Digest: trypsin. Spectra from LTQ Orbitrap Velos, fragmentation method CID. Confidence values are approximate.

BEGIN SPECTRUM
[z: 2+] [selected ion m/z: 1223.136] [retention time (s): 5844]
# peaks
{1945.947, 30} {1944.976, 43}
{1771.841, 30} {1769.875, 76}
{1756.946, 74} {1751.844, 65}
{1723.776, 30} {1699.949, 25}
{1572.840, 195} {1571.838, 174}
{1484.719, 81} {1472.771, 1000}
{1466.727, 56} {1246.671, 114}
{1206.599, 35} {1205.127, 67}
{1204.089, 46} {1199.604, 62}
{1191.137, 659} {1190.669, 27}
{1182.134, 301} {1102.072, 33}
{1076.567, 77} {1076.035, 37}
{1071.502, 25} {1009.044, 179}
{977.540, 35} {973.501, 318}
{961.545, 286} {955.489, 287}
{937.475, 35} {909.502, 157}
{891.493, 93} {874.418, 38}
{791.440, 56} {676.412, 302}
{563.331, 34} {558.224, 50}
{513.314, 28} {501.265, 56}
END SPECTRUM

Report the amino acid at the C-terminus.
Arginine (R).

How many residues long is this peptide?
The peptide has 23 residues.

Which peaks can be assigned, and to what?
y(14)+ at 1472.771; prec-CH4SO++ at 1191.137; b(9)+ at 973.501; y(6)+ at 676.412; b(9)-H2O+ at 955.489; y(9)+ at 961.545; y(15)+ 13C at 1572.840; y(19)++ at 1009.044; y(15)+ at 1571.838; b(9)-CH4SO+ at 909.502; y(12)+ at 1246.671; b(14)+ at 1484.719; y(10)+ at 1076.567; b(17)+ at 1769.875; y(17)+ at 1756.946; b(17)-H2O+ at 1751.844; b(11)+ at 1199.604; y(7)+ at 791.440; b(14)-H2O+ at 1466.727; b(5)-H2O+ at 558.224; b(8)+ at 874.418; y(5)+ at 563.331; y(21)++ at 1102.072; y(16)+ at 1699.949

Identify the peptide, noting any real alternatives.
* EIADM[+15.9949]IGKVPEGIDAVDIALFGR - 0.99

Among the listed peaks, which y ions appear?
y5, y6, y7, y9, y10, y12, y14, y15, y16, y17, y19 and y21.

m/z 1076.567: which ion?
Identity of m/z 1076.567: y(10)+ - the last 10 residues (DAVDIALFGR), charge 1+.

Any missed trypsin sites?
1 found, after K8.

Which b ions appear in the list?
b8, b9, b11, b14 and b17.